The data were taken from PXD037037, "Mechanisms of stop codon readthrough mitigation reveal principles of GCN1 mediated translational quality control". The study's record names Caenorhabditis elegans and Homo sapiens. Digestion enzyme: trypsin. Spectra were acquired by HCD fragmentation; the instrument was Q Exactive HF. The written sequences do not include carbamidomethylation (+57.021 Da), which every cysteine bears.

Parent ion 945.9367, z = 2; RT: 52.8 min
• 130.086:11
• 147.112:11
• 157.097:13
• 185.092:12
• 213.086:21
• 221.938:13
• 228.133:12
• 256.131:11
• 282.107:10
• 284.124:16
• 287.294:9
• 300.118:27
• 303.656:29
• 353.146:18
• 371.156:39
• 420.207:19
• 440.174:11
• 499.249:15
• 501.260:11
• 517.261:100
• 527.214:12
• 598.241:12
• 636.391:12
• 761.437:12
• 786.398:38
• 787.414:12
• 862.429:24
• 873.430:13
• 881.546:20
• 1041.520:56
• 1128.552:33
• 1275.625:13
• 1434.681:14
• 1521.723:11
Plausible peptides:
1) SPDASSAFSPASPATPN[+0.9840]GTK [90%]
Mods: deamidation on N17 | Precursor error: -2.9 ppm | Share of listed intensity explained: 74% | Bond coverage: 11 of 19 | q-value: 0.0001 | Protein: mRNA export factor GLE1 (GLE1, Q53GS7) | Position in protein: 88-107 | Species: Homo sapiens
Fragment annotation:
- y5, 517.261
- y11, 1041.520
- b4, 371.156
- y8, 786.398
- y12, 1128.552
- b3, 300.118
- int. PD, 213.086
- y4, 420.207
- b4-H2O, 353.146
- int. PDA, 284.124
- y5-H2O, 499.249
- a2, 157.097
- y9, 873.430
- y13, 1275.625
- b6-H2O, 527.214
- b2, 185.092
- b7-H2O, 598.241
- y1, 147.112
- b5-H2O, 440.174
- int. SPA, 256.131
- y1-NH3, 130.086
- b3-H2O, 282.107